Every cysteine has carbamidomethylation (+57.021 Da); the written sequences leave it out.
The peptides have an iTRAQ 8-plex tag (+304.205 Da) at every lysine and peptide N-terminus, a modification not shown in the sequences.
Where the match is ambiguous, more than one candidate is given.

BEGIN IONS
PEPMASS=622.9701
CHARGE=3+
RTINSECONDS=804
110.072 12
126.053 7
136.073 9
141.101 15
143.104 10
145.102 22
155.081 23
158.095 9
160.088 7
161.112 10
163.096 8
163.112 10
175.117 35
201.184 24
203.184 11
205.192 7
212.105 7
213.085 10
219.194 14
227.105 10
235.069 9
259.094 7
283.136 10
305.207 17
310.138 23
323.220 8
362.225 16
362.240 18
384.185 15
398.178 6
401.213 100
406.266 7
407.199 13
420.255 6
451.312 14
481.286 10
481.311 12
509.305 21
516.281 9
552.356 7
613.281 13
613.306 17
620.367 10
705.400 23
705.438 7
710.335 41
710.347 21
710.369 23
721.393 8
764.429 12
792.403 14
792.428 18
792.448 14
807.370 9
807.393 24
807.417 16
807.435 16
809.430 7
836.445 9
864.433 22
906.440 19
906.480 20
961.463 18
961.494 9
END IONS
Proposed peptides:
1. GFDPANPGPPPDPER: 99%
PTMs: only the fixed ones | Monoisotopic mass: 1865.9215 Da | Error: -17.7 ppm | Explained intensity: 38% | Bond coverage: 11 of 14 | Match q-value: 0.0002 | Order not fixed by the main ion series: D3-P4, P11-D12, P13-E14
Fragment matches: y1-NH3 158.095, y1 175.117, b1 362.240, y3-NH3 384.185, y3 401.213, a2 481.311, b2 509.305, y5 613.306, y6 710.347, b4 721.393, a5 764.429, b5 792.428, y7 807.393, y8 864.433, b6 906.480, y9 961.463

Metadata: Sample from Arachis hypogaea. The sample: run type: fraction series; material: shell; extract: high-pH reversed-phase peptide fraction; itraq channels: mixed treatment conditions. Enzyme: trypsin. Data acquired on TripleTOF 5600.